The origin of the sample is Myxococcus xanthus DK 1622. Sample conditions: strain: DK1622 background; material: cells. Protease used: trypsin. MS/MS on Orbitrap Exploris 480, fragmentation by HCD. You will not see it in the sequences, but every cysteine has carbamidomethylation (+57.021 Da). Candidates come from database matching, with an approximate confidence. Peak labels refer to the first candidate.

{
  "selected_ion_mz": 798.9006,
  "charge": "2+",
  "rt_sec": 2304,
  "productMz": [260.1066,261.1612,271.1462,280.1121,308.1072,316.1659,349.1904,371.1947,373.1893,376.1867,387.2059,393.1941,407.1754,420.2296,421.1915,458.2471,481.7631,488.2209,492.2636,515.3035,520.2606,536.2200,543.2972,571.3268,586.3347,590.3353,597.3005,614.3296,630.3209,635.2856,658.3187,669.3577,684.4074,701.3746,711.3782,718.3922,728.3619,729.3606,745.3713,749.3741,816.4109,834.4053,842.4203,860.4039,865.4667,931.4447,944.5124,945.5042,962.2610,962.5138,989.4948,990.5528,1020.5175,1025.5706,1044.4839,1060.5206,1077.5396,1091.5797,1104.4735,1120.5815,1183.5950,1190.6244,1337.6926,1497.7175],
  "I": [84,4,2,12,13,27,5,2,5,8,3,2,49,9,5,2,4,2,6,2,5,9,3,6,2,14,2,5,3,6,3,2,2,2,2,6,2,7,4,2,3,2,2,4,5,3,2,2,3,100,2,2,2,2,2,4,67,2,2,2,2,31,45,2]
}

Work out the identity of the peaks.
y3: 349.19
y4: 420.23
y6: 590.34
y7: 718.39
y8: 865.47
y9: 962.51
y9^2+: 481.76
y10: 1077.54
y11: 1190.62
y12: 1337.69
y13: 1497.72
b2: 260.11
b3: 407.18
b4: 520.26
b5: 635.29
y10-NH3: 1060.52
a4: 492.26
int(FI): 261.16
int(CF-CO): 280.11
int(CF): 308.11
int(PFQ): 373.19
int(FID): 376.19
int(LAMA): 387.21
int(CFI): 421.19
int(CFID): 536.22
int(PFQGL): 543.30
int(PFQGLA): 614.33

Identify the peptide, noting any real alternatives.
VCFIDPFQGLAMAK
Match probability: 99%

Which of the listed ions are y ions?
y3, y4, y6, y7, y8, y9, y10, y11, y12 and y13.